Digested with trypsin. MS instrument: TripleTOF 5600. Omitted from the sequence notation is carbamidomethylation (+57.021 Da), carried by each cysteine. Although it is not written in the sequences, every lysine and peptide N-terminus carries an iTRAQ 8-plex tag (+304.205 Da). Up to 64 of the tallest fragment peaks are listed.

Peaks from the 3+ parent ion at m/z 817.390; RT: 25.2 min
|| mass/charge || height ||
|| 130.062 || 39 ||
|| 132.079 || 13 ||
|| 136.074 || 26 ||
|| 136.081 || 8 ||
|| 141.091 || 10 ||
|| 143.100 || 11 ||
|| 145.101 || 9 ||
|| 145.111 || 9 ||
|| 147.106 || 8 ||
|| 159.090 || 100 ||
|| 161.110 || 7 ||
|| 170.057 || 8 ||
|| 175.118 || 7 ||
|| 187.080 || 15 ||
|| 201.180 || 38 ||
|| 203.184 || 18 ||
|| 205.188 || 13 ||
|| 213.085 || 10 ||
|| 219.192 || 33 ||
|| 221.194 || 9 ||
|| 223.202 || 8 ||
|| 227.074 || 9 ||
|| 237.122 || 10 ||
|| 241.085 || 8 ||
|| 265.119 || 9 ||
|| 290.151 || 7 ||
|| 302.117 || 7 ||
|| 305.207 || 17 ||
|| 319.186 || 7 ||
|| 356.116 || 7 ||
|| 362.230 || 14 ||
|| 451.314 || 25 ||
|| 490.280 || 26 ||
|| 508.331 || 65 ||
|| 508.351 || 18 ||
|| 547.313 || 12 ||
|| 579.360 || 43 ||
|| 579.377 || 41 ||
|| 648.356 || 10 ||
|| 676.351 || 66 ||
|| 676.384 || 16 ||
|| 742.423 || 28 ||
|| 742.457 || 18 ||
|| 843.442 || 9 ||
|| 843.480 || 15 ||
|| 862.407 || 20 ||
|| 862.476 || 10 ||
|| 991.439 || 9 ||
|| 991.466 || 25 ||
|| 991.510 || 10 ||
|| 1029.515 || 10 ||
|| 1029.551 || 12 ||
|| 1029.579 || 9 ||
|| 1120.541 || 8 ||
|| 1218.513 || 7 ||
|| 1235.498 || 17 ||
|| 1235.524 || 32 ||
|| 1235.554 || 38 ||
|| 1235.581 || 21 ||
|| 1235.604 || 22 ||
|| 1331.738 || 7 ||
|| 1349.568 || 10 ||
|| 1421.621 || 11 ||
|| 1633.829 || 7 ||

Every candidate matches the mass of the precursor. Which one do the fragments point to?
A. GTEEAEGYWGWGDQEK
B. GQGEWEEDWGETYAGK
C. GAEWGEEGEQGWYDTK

B, GQGEWEEDWGETYAGK.

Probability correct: 99%
Explained peaks:
  451.31 y1
  508.33 y2
  579.38 y3
  742.42 y4
  843.48 y5
  1029.55 y7
  362.23 b1
  490.28 b2
  547.31 b3
  676.35 b4
  991.47 b6
  1120.54 b7
  1235.55 b8
  1421.62 b9
  1218.51 b8-NH3
  648.36 a4
  136.07 imm Y
  159.09 imm W